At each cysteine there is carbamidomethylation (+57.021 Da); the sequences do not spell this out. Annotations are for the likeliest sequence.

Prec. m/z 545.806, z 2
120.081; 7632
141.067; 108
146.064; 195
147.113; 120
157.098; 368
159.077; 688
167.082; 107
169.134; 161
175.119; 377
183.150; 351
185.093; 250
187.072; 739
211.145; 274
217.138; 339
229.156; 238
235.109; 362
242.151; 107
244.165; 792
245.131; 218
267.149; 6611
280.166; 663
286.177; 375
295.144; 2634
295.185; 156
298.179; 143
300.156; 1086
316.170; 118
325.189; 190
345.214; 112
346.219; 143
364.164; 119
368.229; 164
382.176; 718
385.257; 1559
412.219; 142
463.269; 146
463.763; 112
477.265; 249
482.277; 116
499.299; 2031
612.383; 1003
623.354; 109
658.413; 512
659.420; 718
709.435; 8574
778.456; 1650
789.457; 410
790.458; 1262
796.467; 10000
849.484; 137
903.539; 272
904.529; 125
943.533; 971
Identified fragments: 175.12 is y1 | 385.26 is y3 | 499.30 is y4 | 612.38 is y5 | 709.44 is y6 | 796.47 is y7 | 943.53 is y8 | 295.14 is b2 | 382.18 is b3 | 368.23 is y3-NH3 | 482.28 is y4-NH3 | 298.18 is y5-NH3²⁺ | 778.46 is y7-H2O | 463.27 is y8-H2O²⁺ | 463.76 is y8-NH3²⁺ | 364.16 is b3-H2O | 267.15 is a2 | 157.10 is int(SP-CO) | 167.08 is int(SP-H2O) | 183.15 is int(PL-CO) | 185.09 is int(SP) | 211.15 is int(PL) | 235.11 is int(FS) | 325.19 is int(PLN) | 412.22 is int(SPLN) | 120.08 is immonium F
Best match: FFSPLNPIR
Estimated probability: 0.99
Modified residues: none; Chemical formula: C53H79N13O12; Calculated monoisotopic mass: 1089.5971 Da; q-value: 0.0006; From protein: Heterogeneous nuclear ribonucleoprotein H3 (HNRNPH3, P31942); Taxon: Homo sapiens; Precursor neutral mass: 1089.597 Da; Peptide ends: one end was not made by the enzyme

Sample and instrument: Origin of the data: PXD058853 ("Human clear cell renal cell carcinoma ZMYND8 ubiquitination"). Sample organism: Homo sapiens. Conditions of this sample: strain: HEK293T; material: cell lysate immunoprecipitate; genotype: overexpression of tagged ZMYND8, ubiquitin and SPOP. Digestion enzyme: trypsin. Data were collected on LTQ Orbitrap Elite. Fragments with a clear isotope pattern were recalculated as singly charged ions.